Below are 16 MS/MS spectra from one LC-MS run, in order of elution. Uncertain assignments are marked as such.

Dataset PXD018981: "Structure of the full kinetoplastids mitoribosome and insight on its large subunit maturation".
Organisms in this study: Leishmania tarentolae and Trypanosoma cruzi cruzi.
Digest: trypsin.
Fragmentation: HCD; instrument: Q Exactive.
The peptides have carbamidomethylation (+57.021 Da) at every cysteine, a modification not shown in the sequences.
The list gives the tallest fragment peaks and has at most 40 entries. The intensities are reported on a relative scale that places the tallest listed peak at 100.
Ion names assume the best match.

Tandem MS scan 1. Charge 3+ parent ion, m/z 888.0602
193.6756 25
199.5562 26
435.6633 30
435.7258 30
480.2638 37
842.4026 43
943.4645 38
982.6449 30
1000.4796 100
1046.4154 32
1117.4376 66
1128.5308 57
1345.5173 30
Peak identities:
mz,ion
480.2638,y4
842.4026,y8
943.4645,y9 +T
1000.4796,y10 +G
1128.5308,y11 +Q
1046.4154,b10
1117.4376,b11 +A
Proposed peptide: GATREADDDDAVESTQGTSSTSPHAR selected as M+1 (prob. 90%)
Observed mass: 2661.159 Da (M+1 peak)

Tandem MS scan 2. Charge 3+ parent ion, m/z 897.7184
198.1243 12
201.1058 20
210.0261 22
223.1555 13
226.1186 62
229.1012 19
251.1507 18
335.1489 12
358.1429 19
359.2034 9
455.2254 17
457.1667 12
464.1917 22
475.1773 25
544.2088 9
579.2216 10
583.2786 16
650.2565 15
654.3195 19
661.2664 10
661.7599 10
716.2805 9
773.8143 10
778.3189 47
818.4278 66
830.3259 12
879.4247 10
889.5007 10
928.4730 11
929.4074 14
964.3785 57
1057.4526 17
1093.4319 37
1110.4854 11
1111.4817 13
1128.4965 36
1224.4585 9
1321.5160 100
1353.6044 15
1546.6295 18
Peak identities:
mz,ion
335.1489,y2 +CR
464.1917,y3 +E
579.2216,y4 +D
650.2565,y5 +A
778.3189,y7 +GA
964.3785,y9 +GE
1093.4319,y10 +E
1224.4585,y11 +M
1321.5160,y12 +P
661.2664,y12++
475.1773,b6
716.2805,b9 +PGS
830.3259,b10 +N
929.4074,b11 +V
1057.4526,b12 +Q
1128.4965,b13 +A
457.1667,b6-H2O
1110.4854,b13-H2O
1111.4817,b13-NH3
198.1243,internal QP-CO
201.1058,internal PM-CO
226.1186,internal QP
229.1012,internal PM
358.1429,internal PME
455.2254,internal PGSNV
544.2088,internal PMEGE
Proposed peptide: SGSAGDPGSNVQAP[+15.9949]QPMEGEGAADECR selected as M+1 (prob. 55%) or SGSAGDPGSNVQAPQPM[+15.9949]EGEGAADECR selected as M+1 (prob. 30%)
Observed mass: 2690.133 Da (M+1 peak)

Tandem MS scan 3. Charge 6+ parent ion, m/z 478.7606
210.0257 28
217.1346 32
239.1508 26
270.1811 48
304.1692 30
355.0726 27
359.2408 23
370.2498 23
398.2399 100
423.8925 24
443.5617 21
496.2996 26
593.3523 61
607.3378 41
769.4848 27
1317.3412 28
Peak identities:
mz,ion
359.2408,y3 +AIR
496.2996,y4 +H
593.3523,y5 +P
270.1811,b3 +LGV
398.2399,b4 +Q
Proposed peptide: LGVQPPPTKECIEVPFKGGTHPHAIR selected as M+2 (prob. 60%)
Observed mass: 2866.520 Da (M+2 peak)

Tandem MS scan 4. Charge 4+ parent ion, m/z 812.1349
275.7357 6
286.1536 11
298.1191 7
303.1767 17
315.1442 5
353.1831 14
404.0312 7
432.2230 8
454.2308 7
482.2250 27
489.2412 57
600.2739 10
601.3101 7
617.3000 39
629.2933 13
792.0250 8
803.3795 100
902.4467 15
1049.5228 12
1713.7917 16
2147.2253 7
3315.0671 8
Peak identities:
mz,ion
303.1767,y2 +QR
432.2230,y3 +E
489.2412,y4 +G
617.3000,y5 +Q
803.3795,y6 +W
902.4467,y7 +V
1049.5228,y8 +F
1713.7917,b16
286.1536,y2-NH3
600.2739,y5-NH3
315.1442,internal WQ
353.1831,internal PPSA
482.2250,internal PPSAE
629.2933,internal PPSAEF
Proposed peptide: YDDGSKKPASEMAHPVPPSAEFVWQGEQR selected as M+2 (prob. 90%)
Observed mass: 3244.510 Da (M+2 peak)

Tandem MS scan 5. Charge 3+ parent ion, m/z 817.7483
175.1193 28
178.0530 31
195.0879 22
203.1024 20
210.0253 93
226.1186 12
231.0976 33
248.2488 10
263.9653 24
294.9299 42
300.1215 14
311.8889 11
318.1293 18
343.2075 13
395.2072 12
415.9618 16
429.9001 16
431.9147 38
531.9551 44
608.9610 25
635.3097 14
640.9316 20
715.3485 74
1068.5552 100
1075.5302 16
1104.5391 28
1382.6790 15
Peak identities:
mz,ion
715.3485,y6
1068.5552,y10
231.0976,b2 +TE
318.1293,b3 +S
1075.5302,b10
635.3097,b12++ +HG
1382.6790,b13 +I
300.1215,b3-H2O
203.1024,a2
226.1186,internal PGA
395.2072,internal SIGH
Proposed peptide: TESIGHFGFVHGIPGAKPPNMEK selected as M+1 (prob. 90%)
Observed mass: 2450.223 Da (M+1 peak)

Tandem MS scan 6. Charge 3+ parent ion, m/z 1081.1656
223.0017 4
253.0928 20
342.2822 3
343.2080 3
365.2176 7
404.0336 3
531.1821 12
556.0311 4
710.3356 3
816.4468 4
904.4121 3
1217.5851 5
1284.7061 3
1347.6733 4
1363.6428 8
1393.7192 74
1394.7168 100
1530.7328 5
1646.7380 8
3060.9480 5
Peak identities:
mz,ion
365.2176,y3 +KAF
1646.7380,y15
253.0928,b2 +HD
531.1821,b4 +YN[+0.9840]
Proposed peptide: HDYN[+0.9840]GPSHRAPITFPDAPEYTNEAGHKAF selected as M+1 (prob. 60%)
Observed mass: 3240.475 Da (M+1 peak)

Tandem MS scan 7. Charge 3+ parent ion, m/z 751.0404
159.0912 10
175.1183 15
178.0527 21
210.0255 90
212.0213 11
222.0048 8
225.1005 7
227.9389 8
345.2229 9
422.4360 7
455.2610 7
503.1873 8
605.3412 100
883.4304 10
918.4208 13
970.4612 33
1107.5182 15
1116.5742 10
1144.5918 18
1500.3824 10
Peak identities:
mz,ion
175.1183,y1 +R
345.2229,y3 +IG
605.3412,y5 +PY
883.4304,y7 +YD
970.4612,y8 +S
1107.5182,y9 +H
918.4208,b8
1144.5918,b10 +LI
225.1005,b4-NH3++
503.1873,internal HSYD
Proposed peptide: N[+0.9840]GHRVTHDLIHSYDPYIGR (prob. 90%)
Observed mass: 2250.099 Da

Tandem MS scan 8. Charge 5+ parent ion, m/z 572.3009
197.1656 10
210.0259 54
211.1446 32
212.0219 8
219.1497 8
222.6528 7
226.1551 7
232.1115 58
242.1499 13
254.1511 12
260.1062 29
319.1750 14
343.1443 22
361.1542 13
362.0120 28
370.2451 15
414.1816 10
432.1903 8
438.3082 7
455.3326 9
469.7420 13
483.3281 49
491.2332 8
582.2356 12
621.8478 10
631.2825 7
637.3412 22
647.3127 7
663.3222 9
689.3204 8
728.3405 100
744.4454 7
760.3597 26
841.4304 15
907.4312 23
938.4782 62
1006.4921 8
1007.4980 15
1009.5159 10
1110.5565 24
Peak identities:
mz,ion
631.2825,y5
728.3405,y6 +P
841.4304,y7 +L
938.4782,y8 +P
469.7420,y8++
1009.5159,y9 +A
1110.5565,y10 +T
370.2451,b3 +KIQ
483.3281,b4 +L
621.8478,b12++
455.3326,a4
343.1443,internal CVT-H2O
361.1542,internal CVT
432.1903,internal CVTA
582.2356,internal PSHME
Proposed peptide: KIQLPYKN[+0.9840]GAGAFVCVTAPLPSHMEK (prob. 90%)
Observed mass: 2856.468 Da

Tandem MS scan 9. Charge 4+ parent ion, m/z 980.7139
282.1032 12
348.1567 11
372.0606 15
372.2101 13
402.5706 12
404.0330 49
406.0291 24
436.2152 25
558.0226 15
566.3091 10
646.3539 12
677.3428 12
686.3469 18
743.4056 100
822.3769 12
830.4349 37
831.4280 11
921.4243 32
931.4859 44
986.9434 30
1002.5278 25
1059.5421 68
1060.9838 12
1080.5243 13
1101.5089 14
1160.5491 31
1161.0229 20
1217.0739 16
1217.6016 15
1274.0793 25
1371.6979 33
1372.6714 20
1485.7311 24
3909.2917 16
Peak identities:
mz,ion
436.2152,y4
646.3539,y6 +PL
743.4056,y7 +P
372.2101,y7++
830.4349,y8 +S
931.4859,y9 +T
1002.5278,y10 +A
1059.5421,y11 +G
1217.6016,y13 +GT
1371.6979,y15 +PG
686.3469,y15++
1485.7311,y17 +GG
1101.5089,b11
921.4243,b17++
986.9434,b18++ +M
1217.0739,b22++
1274.0793,b24++ +GG
677.3428,y15-H2O++
348.1567,internal FAE
Proposed peptide: RAAAM[+15.9949]GAQQEAHFEQQAMFAELGGPGGTGATSPPLSSSR selected as M+2 (prob. 90%)
Observed mass: 3918.826 Da (M+2 peak)

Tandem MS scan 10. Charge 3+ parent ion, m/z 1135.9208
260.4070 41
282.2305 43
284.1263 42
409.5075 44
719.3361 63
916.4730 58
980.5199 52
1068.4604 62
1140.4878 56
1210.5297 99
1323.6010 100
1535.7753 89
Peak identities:
mz,ion
719.3361,y6
1068.4604,y9 +YAD
1210.5297,y11 +AA
1323.6010,y12 +L
1535.7753,y14 +LV
980.5199,b9
Proposed peptide: VRVNPAVEDLSPAQQHKLVLAAYADACQQGR selected as M+1 (prob. 55%)
Observed mass: 3404.741 Da (M+1 peak)

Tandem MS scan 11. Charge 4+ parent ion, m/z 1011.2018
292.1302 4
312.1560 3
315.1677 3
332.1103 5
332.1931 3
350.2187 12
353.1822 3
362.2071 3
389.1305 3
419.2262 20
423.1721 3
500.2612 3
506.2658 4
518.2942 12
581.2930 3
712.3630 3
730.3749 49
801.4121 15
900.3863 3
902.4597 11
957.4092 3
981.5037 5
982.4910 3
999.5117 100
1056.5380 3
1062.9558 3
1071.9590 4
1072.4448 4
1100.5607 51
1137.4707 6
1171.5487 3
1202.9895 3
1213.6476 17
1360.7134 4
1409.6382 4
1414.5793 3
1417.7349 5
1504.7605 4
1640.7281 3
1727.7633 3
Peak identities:
mz,ion
332.1931,y3 +QGK
419.2262,y4 +S
518.2942,y5 +V
730.3749,y7 +PD
801.4121,y8 +A
902.4597,y9 +T
999.5117,y10 +P
500.2612,y10++
1100.5607,y11 +T
1213.6476,y12 +I
1360.7134,y13 +F
1417.7349,y14 +G
1504.7605,y15 +S
350.2187,b3 +VLH
900.3863,b8
957.4092,b9 +G
1171.5487,b11 +TL
1409.6382,b13 +TH
1640.7281,b15 +AC
1727.7633,b16 +S
1071.9590,b20++
1137.4707,b21++ +M
1202.9895,b22++ +M
315.1677,y3-NH3
712.3630,y7-H2O
981.5037,y10-H2O
982.4910,y10-NH3
506.2658,b5-H2O
1062.9558,b20-H2O++
292.1302,internal SGF
312.1560,internal PDV
362.2071,internal FIT
423.1721,internal MSGF
581.2930,internal PTAPDV
Proposed peptide: VLHSSCSEGTLTHACSPCSAMMMSGFITPTAPDVSQGK selected as M+2 (prob. 99%)
Observed mass: 4040.778 Da (M+2 peak)

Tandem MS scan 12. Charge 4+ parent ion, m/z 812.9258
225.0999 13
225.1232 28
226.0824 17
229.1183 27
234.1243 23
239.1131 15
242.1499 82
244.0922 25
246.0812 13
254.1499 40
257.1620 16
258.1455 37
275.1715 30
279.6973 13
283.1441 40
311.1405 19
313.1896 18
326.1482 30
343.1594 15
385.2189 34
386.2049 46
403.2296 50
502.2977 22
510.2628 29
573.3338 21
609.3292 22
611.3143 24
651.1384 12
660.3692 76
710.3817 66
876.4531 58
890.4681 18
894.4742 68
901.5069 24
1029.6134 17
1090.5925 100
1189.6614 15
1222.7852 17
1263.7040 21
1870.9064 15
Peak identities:
mz,ion
275.1715,y2 +QK
403.2296,y3 +Q
502.2977,y4 +V
573.3338,y5 +A
660.3692,y6 +S
901.5069,y8 +QL
1029.6134,y9 +K
1263.7040,y11 +SF
609.3292,b6
710.3817,b7 +T
894.4742,b9 +PS
1090.5925,b11 +PV
1189.6614,b12 +V
1870.9064,b17
257.1620,y2-H2O
258.1455,y2-NH3
385.2189,y3-H2O
386.2049,y3-NH3
254.1499,b3-H2O
876.4531,b9-H2O
225.0999,internal SH
226.0824,internal EN-H2O
229.1183,internal VE
239.1131,internal HT
242.1499,internal QL
244.0922,internal EN
283.1441,internal FY-CO
311.1405,internal FY
326.1482,internal SHT
343.1594,internal VEN
Proposed peptide: VTALSHTPSPVVENFYQNSFKQLSAVQQK selected as M+1 (prob. 98%)
Observed mass: 3247.674 Da (M+1 peak)

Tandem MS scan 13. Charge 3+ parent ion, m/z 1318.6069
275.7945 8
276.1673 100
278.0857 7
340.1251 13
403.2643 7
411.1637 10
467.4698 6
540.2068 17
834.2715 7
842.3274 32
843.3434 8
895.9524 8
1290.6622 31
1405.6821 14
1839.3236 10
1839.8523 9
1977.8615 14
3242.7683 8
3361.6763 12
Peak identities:
mz,ion
276.1673,y2 +TR
1290.6622,y13
1405.6821,y14 +D
340.1251,b3 +HSD
411.1637,b4 +A
540.2068,b5 +E
842.3274,b9
1977.8615,b19
1839.3236,b36++
Proposed peptide: HSDAESSGAPKQNAFGFMDADRLDDLAASQLTASGDTR selected as M+1 (prob. 60%)
Observed mass: 3952.799 Da (M+1 peak)

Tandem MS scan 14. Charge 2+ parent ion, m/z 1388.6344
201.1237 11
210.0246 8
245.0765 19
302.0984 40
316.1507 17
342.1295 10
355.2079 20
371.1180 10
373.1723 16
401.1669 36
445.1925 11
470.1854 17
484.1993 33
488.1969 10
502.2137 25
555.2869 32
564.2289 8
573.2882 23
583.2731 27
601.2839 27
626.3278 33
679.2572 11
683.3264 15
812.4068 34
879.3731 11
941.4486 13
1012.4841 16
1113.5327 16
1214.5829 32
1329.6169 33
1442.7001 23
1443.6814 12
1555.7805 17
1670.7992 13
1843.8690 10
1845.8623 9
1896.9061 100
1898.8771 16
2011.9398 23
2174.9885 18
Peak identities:
mz,ion
355.2079,y3 +HAK
555.2869,y5 +AE
626.3278,y6 +A
812.4068,y7 +W
941.4486,y8 +E
1012.4841,y9 +A
1113.5327,y10 +T
1214.5829,y11 +T
1329.6169,y12 +D
1442.7001,y13 +L
1555.7805,y14 +L
1670.7992,y15 +D
1896.9061,y17 +PE
2011.9398,y18 +D
2174.9885,y19 +Y
201.1237,b2 +SI
316.1507,b3 +D
445.1925,b4 +E
502.2137,b5 +G
601.2839,b6 +V
879.3731,b8 +YD
484.1993,b5-H2O
583.2731,b6-H2O
573.2882,a6
245.0765,internal DE
302.0984,internal DEG
342.1295,internal DPE
401.1669,internal DEGV
683.3264,internal PEDLLD
Proposed peptide: SIDEGVYDPEDLLDTTAEWAAEHAK selected as M+1 (prob. 99%)
Observed mass: 2775.254 Da (M+1 peak)

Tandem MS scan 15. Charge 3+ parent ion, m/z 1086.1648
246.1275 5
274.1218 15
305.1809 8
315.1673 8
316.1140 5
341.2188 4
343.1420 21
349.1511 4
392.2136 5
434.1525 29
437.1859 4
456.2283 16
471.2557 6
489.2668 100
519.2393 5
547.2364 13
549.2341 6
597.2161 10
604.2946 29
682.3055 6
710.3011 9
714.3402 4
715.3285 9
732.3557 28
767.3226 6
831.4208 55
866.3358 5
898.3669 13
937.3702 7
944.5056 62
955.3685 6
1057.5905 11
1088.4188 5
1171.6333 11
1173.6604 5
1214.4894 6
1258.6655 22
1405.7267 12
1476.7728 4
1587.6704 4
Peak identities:
mz,ion
305.1809,y3 +TGK
392.2136,y4 +S
489.2668,y5 +P
604.2946,y6 +D
732.3557,y7 +Q
831.4208,y8 +V
944.5056,y9 +I
1057.5905,y10 +I
1171.6333,y11 +N
1258.6655,y12 +S
1405.7267,y13 +F
1476.7728,y14 +A
274.1218,b2 +LC
434.1525,b3 +C
547.2364,b4 +I
710.3011,b5 +Y
767.3226,b6 +G
898.3669,b7 +M
471.2557,y5-H2O
714.3402,y7-H2O
715.3285,y7-NH3
937.3702,b8-H2O
246.1275,a2
519.2393,a4
682.3055,a5
315.1673,internal SNI
316.1140,internal DEA
341.2188,internal NII
349.1511,internal FSN
437.1859,internal CIY
597.2161,internal CCIY
Proposed peptide: LCCIYGMGM[+15.9949]QGTFDEAFSNIIVQDPSTGK selected as M+1 (prob. 85%)
Observed mass: 3255.473 Da (M+1 peak)

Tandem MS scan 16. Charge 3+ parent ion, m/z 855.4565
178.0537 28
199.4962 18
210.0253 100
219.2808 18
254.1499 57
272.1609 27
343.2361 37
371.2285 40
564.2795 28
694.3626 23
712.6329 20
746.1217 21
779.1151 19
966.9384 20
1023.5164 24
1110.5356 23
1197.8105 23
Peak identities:
mz,ion
564.2795,y4
1023.5164,y9
1110.5356,y10 +S
272.1609,b3 +VTA
371.2285,b4 +V
254.1499,b3-H2O
343.2361,a4
Proposed peptide: VTAVPGASALMSALAISGLTTSPYER selected as M+1 (prob. 60%)
Observed mass: 2563.348 Da (M+1 peak)